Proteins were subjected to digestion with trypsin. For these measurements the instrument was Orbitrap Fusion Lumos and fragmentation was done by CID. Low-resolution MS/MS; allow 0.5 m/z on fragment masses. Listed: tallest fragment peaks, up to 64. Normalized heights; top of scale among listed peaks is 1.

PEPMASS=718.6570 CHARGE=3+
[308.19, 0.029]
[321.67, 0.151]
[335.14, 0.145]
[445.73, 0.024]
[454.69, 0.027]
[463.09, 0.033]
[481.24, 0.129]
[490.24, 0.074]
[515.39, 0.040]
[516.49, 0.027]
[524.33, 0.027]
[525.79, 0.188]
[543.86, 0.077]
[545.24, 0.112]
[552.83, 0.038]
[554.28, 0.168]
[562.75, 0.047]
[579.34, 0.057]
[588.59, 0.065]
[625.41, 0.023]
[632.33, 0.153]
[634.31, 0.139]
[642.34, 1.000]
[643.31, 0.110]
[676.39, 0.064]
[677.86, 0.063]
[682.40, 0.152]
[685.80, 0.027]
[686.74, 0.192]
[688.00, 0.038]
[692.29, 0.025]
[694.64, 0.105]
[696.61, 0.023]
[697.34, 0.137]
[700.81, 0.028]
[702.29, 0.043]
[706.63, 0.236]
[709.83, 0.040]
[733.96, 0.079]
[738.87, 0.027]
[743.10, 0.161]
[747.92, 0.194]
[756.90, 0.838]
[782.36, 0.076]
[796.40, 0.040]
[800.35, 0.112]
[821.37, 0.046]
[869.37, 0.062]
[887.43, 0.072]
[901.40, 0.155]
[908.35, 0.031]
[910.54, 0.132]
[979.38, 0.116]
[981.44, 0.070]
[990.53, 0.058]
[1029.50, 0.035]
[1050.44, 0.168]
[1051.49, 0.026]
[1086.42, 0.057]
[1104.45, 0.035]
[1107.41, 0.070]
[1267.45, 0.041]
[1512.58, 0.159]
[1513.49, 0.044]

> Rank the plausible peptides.
- (tmt)-GNSSMDSAAGC(cam)SGTPPIC(cam)R [near certain]

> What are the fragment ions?
- y5++, 321.67
- y2, 335.14
- y9++, 524.33
- b9++, 525.79
- y4, 545.24
- y10++, 552.83
- b10++, 554.28
- y11-H2O++, 579.34
- b11++, 634.31
- y5, 642.34
- y5 isotope, 643.31
- b12++, 677.86
- b13-H2O++, 697.34
- b13++, 706.63
- b14-H2O++, 747.92
- b14++, 756.90
- y7-H2O, 782.36
- b15-H2O++, 796.40
- y7, 800.35
- b6, 821.37
- y8-H2O, 869.37
- y8, 887.43
- b17-H2O++, 901.40
- b7, 908.35
- b17++, 910.54
- b8, 979.38
- b18-H2O++, 981.44
- b18++, 990.53
- b9, 1050.44
- b9 isotope, 1051.49
- y10-H2O, 1086.42
- y10, 1104.45
- b10, 1107.41
- b11, 1267.45
- b14, 1512.58
- b14 isotope, 1513.49

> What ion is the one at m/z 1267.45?
That's b11 at m/z 1267.45, in other words the first 11 residues (GNSSMDSAAGC), charge 1+.

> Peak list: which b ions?
b6, b7, b8, b9, b10, b11, b12, b13, b14, b17 and b18.